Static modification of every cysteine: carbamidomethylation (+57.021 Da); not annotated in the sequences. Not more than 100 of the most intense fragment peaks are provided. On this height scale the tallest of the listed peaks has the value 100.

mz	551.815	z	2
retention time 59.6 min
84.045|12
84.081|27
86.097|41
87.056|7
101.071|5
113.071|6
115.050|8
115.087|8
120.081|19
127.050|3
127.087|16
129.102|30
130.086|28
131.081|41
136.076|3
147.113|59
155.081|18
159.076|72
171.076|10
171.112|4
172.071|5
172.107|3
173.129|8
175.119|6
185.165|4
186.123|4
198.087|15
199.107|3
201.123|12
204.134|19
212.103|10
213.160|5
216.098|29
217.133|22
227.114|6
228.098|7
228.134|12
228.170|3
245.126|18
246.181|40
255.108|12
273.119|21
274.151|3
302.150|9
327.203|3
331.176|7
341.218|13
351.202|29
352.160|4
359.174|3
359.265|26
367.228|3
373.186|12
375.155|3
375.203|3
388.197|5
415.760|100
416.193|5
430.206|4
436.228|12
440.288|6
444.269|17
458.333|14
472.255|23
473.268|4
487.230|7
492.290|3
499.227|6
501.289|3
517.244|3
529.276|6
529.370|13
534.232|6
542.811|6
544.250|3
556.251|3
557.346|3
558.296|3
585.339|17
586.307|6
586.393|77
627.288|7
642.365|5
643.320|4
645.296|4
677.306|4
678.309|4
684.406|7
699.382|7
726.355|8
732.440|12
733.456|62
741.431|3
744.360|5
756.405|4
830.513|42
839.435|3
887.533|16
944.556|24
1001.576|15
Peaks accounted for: 147.113 -> y1; 246.181 -> y2; 359.265 -> y3; 458.333 -> y4; 529.370 -> y5; 586.393 -> y6; 733.456 -> y7; 830.513 -> y8; 415.760 -> y8++; 887.533 -> y9; 444.269 -> y9++; 944.556 -> y10; 1001.576 -> y11; 501.289 -> y11++; 159.076 -> b2; 216.098 -> b3; 273.119 -> b4; 517.244 -> b6; 645.296 -> b8; 744.360 -> b9; 129.102 -> y1-H2O; 130.086 -> y1-NH3; 228.170 -> y2-H2O; 198.087 -> b3-H2O; 255.108 -> b4-H2O; 352.160 -> b5-H2O; 499.227 -> b6-H2O; 556.251 -> b7-H2O; 627.288 -> b8-H2O; 726.355 -> b9-H2O; 839.435 -> b10-H2O; 131.081 -> a2; 245.126 -> a4; 542.811 -> parent-H2O++; 87.056 -> GG-CO internal; 115.050 -> GG internal; 127.087 -> GP-CO internal; 155.081 -> GP internal; 171.112 -> AV internal; 172.071 -> GGG internal; 185.165 -> VI-CO internal; 212.103 -> GGP internal; 213.160 -> VI internal; 228.134 -> GAV internal; 302.150 -> GPF internal; 341.218 -> GAVI internal; 359.174 -> GGPF internal; 373.186 -> PFGA internal; 375.203 -> FGAV internal; 472.255 -> PFGAV internal; 585.339 -> PFGAVI internal; 84.081 -> immonium K-NH3; 86.097 -> immonium L/I; 120.081 -> immonium F
Top hit: TGGGPFGAVIVK [99%]
Modifications: none; Chemical formula: C51H83N13O14; Intensity explained: 78%; Cleavages seen: 11 of 11; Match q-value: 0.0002; Source protein: Cytidine/deoxycytidylate deaminase family protein (PBR_0962, D8DXB5); Order not shown by the fragments: none

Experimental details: The sample is from Segatella baroniae B14. Enzymatic digestion was performed using trypsin. Mass spectrometer: Q Exactive HF. Fragmentation method: HCD.